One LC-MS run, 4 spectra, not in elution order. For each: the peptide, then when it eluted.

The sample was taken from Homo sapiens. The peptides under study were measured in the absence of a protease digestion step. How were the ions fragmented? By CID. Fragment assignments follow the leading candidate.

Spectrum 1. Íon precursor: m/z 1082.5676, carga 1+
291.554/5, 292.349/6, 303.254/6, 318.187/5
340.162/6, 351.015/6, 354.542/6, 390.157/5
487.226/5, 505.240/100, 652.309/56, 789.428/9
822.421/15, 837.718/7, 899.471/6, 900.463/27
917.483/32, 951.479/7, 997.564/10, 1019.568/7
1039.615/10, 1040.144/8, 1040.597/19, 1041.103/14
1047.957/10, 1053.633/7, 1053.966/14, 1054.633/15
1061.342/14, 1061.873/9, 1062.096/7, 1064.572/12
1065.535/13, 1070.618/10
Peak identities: {"y4": 505.240, "y5": 652.309, "b8": 917.483, "b8-NH3": 900.463, "y7": 822.421, "precursor-NH3": 1065.535, "precursor-H2O": 1064.572, "b7": 789.428, "b8-H2O": 899.471, "int. PNQ": 340.162, "b3": 318.187, "y4-H2O": 487.226}
Sequences that fit:
  IFGIFPNQF (near certain)
RT: 148.3 min

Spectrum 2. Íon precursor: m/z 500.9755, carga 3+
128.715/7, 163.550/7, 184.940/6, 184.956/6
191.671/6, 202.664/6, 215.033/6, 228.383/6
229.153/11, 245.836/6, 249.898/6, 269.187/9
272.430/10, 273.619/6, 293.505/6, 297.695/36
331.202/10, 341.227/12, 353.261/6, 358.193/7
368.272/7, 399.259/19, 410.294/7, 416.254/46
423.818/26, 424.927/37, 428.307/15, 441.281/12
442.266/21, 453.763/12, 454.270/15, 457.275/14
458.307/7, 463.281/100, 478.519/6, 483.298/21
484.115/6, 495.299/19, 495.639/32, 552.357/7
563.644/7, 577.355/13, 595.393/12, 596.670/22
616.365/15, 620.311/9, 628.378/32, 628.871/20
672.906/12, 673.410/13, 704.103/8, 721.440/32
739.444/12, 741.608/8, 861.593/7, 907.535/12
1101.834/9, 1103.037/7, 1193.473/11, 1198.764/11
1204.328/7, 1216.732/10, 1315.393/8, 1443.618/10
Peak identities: {"b8-H2O++": 416.254, "b5++": 297.695, "b12-NH3++": 628.378, "y7-H2O": 721.440, "precursor-NH3+++": 495.299, "y9++": 454.270, "y12++": 616.365, "b5-NH3": 577.355, "y13++ M+1": 673.410, "y7": 739.444, "b3": 341.227, "y9": 907.535, "b9++": 453.763, "y5": 595.393, "y13++": 672.906, "y2": 229.153}
Sequences that fit:
  RIAPRPASGPIRPI (near certain)
RT: 56.9 min

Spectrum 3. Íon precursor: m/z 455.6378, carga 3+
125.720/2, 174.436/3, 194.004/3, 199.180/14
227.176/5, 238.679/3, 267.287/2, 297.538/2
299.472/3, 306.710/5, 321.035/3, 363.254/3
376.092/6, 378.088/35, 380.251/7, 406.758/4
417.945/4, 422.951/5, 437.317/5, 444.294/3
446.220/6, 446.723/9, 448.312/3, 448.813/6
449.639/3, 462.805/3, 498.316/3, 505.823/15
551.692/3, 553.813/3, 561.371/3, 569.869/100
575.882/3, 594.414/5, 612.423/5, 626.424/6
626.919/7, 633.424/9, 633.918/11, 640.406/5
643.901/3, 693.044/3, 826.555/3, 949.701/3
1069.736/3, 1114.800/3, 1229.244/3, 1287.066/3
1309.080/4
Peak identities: {"y10++": 569.869, "y9++": 505.823, "a2": 199.180, "y10+++": 380.251, "y5": 612.423, "b2": 227.176, "b6": 640.406, "y5++": 306.710, "y11+++": 417.945, "b10++": 575.882, "y8++": 448.312, "precursor-H2O+++": 449.639, "y6++": 363.254}
Sequences that fit:
  LIKDGLIIRKPV (near certain)
RT: 74.6 min

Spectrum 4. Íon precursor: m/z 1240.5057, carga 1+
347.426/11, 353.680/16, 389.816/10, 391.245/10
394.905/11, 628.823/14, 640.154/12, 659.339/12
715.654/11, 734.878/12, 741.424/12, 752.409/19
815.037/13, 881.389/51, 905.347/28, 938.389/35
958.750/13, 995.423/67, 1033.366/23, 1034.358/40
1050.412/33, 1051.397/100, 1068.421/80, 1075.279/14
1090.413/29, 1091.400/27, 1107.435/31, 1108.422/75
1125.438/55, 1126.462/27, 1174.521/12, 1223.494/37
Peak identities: {"b11-NH3": 1051.397, "b11": 1068.421, "b12-NH3": 1108.422, "y11": 995.423, "b12": 1125.438, "y9": 881.389, "precursor-NH3": 1223.494, "y10": 938.389, "b11-H2O": 1050.412, "b12-H2O": 1107.435, "b10": 905.347, "y12": 1126.462}
Sequences that fit:
  NMGGPYGGGNYGP (near certain)
RT: 82.5 min